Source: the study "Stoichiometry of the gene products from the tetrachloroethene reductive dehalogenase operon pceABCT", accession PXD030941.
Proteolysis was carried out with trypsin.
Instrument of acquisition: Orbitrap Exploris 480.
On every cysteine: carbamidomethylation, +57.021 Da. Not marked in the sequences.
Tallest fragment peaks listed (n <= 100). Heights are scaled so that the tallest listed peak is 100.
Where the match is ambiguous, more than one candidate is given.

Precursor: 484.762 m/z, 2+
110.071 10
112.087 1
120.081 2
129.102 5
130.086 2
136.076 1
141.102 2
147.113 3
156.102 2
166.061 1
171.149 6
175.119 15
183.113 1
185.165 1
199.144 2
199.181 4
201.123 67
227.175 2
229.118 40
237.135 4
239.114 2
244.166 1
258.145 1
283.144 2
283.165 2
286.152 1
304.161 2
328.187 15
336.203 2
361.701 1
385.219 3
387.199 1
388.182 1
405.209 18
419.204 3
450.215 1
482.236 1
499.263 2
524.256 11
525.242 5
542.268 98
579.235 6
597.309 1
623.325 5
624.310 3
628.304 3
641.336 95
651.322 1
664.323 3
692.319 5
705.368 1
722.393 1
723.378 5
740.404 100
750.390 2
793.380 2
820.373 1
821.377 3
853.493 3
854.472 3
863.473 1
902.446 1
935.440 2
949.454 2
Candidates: {"DIVVHTER": "99%"}
Modified residues: none
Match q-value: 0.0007
Specificity: one end was not made by the enzyme
Peak annotations:
110.071,immonium H
112.087,immonium R-NH3
171.149,int(VV-CO)
175.119,y1
199.144,int(VV)
201.123,a2
229.118,b2
237.135,int(VH)
239.114,int(HT)
286.152,y2-H2O
304.161,y2
328.187,b3
336.203,int(VVH)
361.701,y6-H2O++
387.199,y3-H2O
388.182,y3-NH3
405.209,y3
524.256,y4-H2O
525.242,y4-NH3
542.268,y4
623.325,y5-H2O
624.310,y5-NH3
641.336,y5
722.393,y6-H2O
723.378,y6-NH3
740.404,y6
853.493,y7